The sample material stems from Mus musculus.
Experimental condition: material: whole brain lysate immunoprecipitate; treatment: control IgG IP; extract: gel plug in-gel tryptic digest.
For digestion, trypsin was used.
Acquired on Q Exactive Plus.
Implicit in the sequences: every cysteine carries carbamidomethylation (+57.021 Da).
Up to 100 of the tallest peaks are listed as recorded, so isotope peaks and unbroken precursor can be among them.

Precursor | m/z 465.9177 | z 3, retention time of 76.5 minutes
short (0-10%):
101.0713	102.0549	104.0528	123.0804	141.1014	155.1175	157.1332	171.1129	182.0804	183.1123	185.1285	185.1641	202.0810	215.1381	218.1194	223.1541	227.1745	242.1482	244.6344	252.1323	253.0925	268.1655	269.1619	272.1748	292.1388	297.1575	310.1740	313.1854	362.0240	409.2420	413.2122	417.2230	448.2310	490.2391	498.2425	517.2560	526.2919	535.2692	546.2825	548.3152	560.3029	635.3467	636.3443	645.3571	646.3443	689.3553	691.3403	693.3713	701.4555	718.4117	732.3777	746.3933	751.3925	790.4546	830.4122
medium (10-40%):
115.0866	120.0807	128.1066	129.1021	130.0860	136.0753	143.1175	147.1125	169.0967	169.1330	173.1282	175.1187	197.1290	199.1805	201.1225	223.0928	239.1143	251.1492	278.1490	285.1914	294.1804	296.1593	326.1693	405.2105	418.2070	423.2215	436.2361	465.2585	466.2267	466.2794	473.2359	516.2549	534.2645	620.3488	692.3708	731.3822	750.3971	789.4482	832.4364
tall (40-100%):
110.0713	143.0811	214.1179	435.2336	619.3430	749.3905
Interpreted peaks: 175.1187 = y1, 435.2336 = y3, 218.1194 = y3++, 548.3152 = y4, 635.3467 = y5, 692.3708 = y6, 749.3905 = y7, 239.1143 = b2, 534.2645 = b5, 417.2230 = y3-H2O, 418.2070 = y3-NH3, 731.3822 = y7-H2O, 423.2215 = y8-NH3++, 516.2549 = b5-H2O, 830.4122 = b9-H2O, 202.0810 = int GGS, 278.1490 = int TPP-H2O, 296.1593 = int TPP, 409.2420 = int PPTI, 110.0713 = imm H, 136.0753 = imm Y, 436.2361 = y3 M+1, 517.2560 = b5-H2O M+1, 535.2692 = b5 M+1, 636.3443 = y5 M+1, 693.3713 = y6 M+1, 750.3971 = y7 M+1
Possible peptides:
1. HTPPTIGGSLPYR: 0.99
Chemical formula: C63H98N18O18
Precursor error: +0.4 ppm
Intensity explained: 37%
Bonds covered: 8 of 12
Protein: Abl interactor 2 (Abi2, P62484)
Precursor neutral mass: 1394.731 Da
Stretches of unproven order: H1-T2, P3-T5, P11-Y12